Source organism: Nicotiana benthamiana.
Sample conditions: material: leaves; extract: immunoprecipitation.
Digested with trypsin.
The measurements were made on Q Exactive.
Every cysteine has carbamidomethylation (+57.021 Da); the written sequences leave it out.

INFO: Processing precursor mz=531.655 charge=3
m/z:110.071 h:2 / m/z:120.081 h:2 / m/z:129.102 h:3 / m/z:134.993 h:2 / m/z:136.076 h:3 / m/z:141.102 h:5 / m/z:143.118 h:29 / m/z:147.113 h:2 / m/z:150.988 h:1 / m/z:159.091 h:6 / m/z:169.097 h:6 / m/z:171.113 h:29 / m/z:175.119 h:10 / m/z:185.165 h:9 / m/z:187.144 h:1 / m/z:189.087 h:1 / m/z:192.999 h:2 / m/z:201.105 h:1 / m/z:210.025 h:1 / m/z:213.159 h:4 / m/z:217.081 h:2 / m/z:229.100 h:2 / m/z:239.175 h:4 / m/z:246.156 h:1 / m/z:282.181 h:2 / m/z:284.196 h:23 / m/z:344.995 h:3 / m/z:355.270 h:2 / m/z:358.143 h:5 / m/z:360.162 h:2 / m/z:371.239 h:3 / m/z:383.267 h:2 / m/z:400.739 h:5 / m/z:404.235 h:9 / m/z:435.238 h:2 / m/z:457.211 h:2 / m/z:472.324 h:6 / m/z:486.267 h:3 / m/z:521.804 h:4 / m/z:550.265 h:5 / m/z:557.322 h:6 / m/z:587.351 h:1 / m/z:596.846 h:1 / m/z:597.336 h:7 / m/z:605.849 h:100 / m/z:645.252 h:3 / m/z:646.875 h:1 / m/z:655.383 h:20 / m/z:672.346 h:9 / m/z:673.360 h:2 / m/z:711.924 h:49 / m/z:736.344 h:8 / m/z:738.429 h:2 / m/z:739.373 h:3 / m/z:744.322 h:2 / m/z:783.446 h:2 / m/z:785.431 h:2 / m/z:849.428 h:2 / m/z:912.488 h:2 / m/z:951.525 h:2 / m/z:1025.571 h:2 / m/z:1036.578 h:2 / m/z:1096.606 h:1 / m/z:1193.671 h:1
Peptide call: AVLVPALEGRDIIAR
Confidence: 99%
Modified residues: none | Chemical formula: C71H125N21O20 | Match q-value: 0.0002
Peaks accounted for: y11++ (605.85), y13++ (711.92), a2+ (143.12), b2+ (171.11), b3+ (284.20), y12++ (655.38), y1+ (175.12), internal VL-CO (185.17), y11-NH3++ (597.34), y10++ (557.32), internal PA (169.10), y4+ (472.32), y7++ (400.74), internal PA-CO (141.10), internal VL (213.16), y9++ (521.80), y9-NH3+ (1025.57), a4+ (355.27), y8-NH3+ (912.49), internal PAL (282.18), y7-NH3+ (783.45), b4+ (383.27), y10-NH3+ (1096.61), y12-NH3++ (646.88), y2+ (246.16), y11-NH3+ (1193.67), y11-H2O++ (596.85), y5+ (587.35)